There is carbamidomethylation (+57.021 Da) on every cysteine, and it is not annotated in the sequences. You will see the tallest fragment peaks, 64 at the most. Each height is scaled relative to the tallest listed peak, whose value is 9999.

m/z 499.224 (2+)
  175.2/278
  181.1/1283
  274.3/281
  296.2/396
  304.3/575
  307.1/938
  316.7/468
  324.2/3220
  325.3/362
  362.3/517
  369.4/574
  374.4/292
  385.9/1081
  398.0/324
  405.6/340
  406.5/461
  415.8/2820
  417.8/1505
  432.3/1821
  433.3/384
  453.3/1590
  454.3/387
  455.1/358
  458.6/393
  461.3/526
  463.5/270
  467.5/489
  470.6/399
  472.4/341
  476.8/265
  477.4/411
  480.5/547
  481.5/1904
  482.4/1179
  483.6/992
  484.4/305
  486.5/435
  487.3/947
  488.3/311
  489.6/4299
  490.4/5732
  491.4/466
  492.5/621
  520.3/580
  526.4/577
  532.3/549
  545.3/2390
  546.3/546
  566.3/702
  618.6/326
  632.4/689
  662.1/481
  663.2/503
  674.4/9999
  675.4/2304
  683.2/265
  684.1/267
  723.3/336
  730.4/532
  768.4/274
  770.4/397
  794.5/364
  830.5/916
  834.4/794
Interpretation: YCEIQER (confidence 0.99)
Formula: C41H64N12O15S
Calculated mass: 996.4335 Da
Explained intensity: 52%
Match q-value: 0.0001
Fragment matches:
- 674.4: y5
- 490.4: precursor-H2O(2+)
- 324.2: b2
- 545.3: y4
- 675.4: y5 M+1
- 432.3: y3
- 453.3: b3
- 417.8: y6(2+)
- 307.1: b2-NH3
- 834.4: y6
- 566.3: b4
- 304.3: y2
- 546.3: y4 M+1
- 296.2: a2
- 454.3: b3 M+1
- 433.3: y3 M+1
- 175.2: y1

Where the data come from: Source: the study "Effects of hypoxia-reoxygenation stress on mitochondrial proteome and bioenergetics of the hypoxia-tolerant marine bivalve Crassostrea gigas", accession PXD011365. The sample under study is from Magallana gigas. Recorded for this sample: material: gill mitochondria; extract: phosphoprotein-enriched mitochondrial proteins. Digestion of the proteins employed trypsin. The fragment scans are low resolution (about ±0.5 m/z).